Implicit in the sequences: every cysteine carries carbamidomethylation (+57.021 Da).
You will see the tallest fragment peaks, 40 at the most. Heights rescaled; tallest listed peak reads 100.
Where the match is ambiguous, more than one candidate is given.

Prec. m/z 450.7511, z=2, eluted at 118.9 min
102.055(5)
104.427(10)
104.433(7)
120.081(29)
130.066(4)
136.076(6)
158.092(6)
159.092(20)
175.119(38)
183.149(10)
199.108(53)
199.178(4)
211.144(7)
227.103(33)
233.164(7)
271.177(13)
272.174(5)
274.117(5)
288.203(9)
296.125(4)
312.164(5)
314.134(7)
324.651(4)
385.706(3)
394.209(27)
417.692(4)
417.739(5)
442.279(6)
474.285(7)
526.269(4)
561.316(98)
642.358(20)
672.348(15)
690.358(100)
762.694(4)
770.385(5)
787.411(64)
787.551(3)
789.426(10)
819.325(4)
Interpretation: IPESWLR
Estimated confidence: 0.99
Runners-up: none
Modifications: none
Theoretical neutral mass: 899.4865 Da
Error: +1.3 ppm
Intensity explained: 78%
Cleavages seen: 6 of 6
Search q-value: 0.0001
From protein: NlpB/DapX lipoprotein domain protein (L490_1485, A0ABR4RCK1)
Protein positions: 156-162
Protein's organism: Bordetella bronchiseptica
Measured neutral mass: 899.488 Da
Ions assigned: 175.12 is y1; 288.20 is y2; 474.29 is y3; 561.32 is y4; 690.36 is y5; 787.41 is y6; 394.21 is y6^2; 211.14 is b2; 158.09 is y1-NH3; 271.18 is y2-NH3; 672.35 is y5-H2O; 770.39 is y6-NH3; 183.15 is a2; 199.11 is internal PE-CO; 227.10 is internal PE; 274.12 is internal SW; 296.13 is internal PES-H2O; 314.13 is internal PES; 102.06 is immonium E; 159.09 is immonium W

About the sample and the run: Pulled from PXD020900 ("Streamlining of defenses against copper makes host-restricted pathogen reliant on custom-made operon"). Species sampled: Bordetella bronchiseptica. Sample conditions: material: cells; medium: Stainer-Scholte medium. Protease: trypsin. Data were collected on Q Exactive.